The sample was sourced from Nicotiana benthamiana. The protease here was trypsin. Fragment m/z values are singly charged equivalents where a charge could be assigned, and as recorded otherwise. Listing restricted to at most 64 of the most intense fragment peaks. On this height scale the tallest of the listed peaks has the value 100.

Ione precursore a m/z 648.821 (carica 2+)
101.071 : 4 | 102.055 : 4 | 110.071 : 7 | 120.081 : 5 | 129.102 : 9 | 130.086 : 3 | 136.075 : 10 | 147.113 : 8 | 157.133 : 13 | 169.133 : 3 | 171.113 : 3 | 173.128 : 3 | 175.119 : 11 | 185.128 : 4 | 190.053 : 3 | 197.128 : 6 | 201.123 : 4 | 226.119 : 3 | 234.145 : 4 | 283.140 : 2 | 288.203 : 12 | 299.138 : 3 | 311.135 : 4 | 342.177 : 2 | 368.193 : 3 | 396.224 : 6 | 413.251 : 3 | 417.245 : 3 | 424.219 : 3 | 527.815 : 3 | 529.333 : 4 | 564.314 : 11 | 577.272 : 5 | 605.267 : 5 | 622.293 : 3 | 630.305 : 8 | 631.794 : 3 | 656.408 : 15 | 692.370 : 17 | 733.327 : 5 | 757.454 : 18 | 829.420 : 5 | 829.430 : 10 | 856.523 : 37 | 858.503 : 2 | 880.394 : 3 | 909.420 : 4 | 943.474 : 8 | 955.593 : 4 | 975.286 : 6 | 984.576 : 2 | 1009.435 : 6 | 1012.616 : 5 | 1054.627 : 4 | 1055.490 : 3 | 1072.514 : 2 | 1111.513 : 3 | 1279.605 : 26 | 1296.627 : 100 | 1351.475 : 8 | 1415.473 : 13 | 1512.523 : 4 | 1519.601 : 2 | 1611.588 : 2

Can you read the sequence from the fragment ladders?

The precursor has m/z 648.821 and charge 2+, which gives a neutral mass of 1295.627 Da.

y ions read from the C-terminal end; the starting point is water plus a proton (19.018):
y1 175.119: +156.101 = R
y2 288.203: +113.084 = L/I
y3 417.245: +129.042 = E
y4 564.314: +147.069 = F
y5 692.370: +128.056 = Q
y6 829.430: +137.060 = H
y7 943.474: +114.044 = N
y8 1072.514: +129.040 = E
Last y -> MH+ (whole peptide): 224.12 = a stretch that the mass alone does not identify

b ladder, starting at 1.007 for a proton, read from the N-terminus:
b 605.267: +604.260 = a stretch that the mass alone does not identify
b 733.327: +128.060 = Q
b 880.394: +147.067 = F
b 1009.435: +129.041 = E
Delta mass, final b ion to full peptide (MH+ minus water): 269.19 = a gap consistent with L/I + R

What the steps support is [gap 224.12]ENHQFELR; they leave the rest open. Leu and Ile weigh the same, so both are written L.

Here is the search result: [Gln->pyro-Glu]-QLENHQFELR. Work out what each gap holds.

- [Gln->pyro-Glu]-QL: calculated 224.116, observed 224.12
Its calculated mass is 1295.626 Da, and the precursor gives 1295.627.

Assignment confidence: 99%
Explained peaks: 175.12 is y1, 288.20 is y2, 417.25 is y3, 564.31 is y4, 692.37 is y5, 829.43 is y6, 943.47 is y7, 1072.51 is y8, 605.27 is b5, 733.33 is b6, 880.39 is b7, 1009.44 is b8, 1055.49 is y8-NH3, 197.13 is a2, 577.27 is a5, 1296.63 is precursor, 101.07 is imm. Q, 102.06 is imm. E, 110.07 is imm. H, 120.08 is imm. F